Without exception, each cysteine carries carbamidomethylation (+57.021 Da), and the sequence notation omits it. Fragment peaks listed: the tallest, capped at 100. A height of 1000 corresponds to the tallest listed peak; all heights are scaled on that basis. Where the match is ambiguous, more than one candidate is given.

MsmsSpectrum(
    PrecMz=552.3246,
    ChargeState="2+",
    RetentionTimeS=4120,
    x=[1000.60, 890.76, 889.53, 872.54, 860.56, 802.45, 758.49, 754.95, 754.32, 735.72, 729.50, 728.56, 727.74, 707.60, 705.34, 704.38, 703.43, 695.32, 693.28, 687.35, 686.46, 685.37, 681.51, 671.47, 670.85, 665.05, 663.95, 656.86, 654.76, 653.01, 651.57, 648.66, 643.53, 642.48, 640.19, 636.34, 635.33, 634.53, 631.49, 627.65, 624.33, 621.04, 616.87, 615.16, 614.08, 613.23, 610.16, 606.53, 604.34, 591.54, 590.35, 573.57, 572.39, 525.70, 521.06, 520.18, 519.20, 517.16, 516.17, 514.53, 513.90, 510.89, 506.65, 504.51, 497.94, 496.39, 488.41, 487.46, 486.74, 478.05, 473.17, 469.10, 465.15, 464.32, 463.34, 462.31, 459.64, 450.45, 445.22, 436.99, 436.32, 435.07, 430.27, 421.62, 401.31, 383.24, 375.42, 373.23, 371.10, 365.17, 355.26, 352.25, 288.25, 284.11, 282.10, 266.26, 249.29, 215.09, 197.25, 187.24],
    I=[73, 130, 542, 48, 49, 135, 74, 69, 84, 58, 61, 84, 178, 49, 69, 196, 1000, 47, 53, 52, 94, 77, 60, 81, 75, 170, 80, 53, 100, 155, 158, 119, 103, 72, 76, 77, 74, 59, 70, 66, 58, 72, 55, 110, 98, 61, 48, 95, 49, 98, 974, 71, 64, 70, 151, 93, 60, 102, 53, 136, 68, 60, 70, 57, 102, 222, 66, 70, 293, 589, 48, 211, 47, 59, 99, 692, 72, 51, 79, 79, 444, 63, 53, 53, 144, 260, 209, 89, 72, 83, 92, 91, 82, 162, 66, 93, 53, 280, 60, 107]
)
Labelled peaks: [(288.25, "y2"), (462.31, "y4"), (590.35, "y5"), (703.43, "y6"), (352.25, "y6 2+"), (802.45, "y7"), (889.53, "y8"), (215.09, "b2"), (401.31, "b4"), (642.48, "b6"), (572.39, "y5-H2O"), (685.37, "y6-H2O"), (872.54, "y8-NH3"), (436.32, "y8-H2O 2+"), (284.11, "b3-H2O"), (383.24, "b4-H2O"), (624.33, "b6-H2O"), (187.24, "a2"), (373.23, "a4"), (463.34, "y4 13C"), (591.54, "y5 13C"), (704.38, "y6 13C")]
Best hit: LTSVIQSSRL
ID confidence: almost certain
Other candidates: nothing close
Molecular formula: C47H86N14O16; Calculated mass: 1102.6346 Da; Mass error: +0.0 ppm; Precursor neutral mass: 1102.635 Da; Order not shown by the fragments: L1-T2, R9-L10

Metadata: organism=Schizosaccharomyces pombe OY26. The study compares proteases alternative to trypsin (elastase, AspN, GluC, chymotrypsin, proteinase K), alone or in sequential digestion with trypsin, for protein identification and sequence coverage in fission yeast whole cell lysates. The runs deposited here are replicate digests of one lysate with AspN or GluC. Sample conditions: strain: oy26; material: whole cell lysate; extract: in-gel digest with GluC. Digest: Glu-C. For these measurements the instrument was LTQ Orbitrap Elite and fragmentation was done by CID. Fragment masses are of low resolution, good to about 0.5 m/z.